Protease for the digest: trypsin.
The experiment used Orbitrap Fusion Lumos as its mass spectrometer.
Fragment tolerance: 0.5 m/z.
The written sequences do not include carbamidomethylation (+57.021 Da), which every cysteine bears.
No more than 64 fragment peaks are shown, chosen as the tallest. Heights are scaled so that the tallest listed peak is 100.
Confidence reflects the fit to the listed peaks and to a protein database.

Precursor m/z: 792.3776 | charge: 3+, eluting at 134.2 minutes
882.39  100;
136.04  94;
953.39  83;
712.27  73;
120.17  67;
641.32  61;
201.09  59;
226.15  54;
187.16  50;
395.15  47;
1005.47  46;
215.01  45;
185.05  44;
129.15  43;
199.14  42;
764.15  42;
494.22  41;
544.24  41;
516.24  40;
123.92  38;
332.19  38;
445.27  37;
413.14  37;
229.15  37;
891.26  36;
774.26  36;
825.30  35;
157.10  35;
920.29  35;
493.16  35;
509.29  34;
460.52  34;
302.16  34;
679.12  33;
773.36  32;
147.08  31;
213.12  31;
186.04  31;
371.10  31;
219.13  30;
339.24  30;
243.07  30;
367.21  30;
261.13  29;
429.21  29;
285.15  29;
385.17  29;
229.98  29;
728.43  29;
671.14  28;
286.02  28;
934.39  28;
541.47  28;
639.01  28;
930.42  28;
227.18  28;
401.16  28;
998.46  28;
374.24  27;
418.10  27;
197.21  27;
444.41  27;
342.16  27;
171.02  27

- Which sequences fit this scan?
  FTSAHGGIYACQEAGIAFFTAR (near certain, 99%)

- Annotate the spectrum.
  120.17 imm(F) | 136.04 imm(Y) | 157.10 y1-H2O | 494.22 y4 | 544.24 b5 | 641.32 y5 | 712.27 y6 or b13^2+ | 825.30 y7 | 882.39 y8 | 934.39 b9 | 953.39 y9 | 1005.47 b10

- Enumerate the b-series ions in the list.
  b5, b9 and b10.

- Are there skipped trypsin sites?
  Zero missed sites.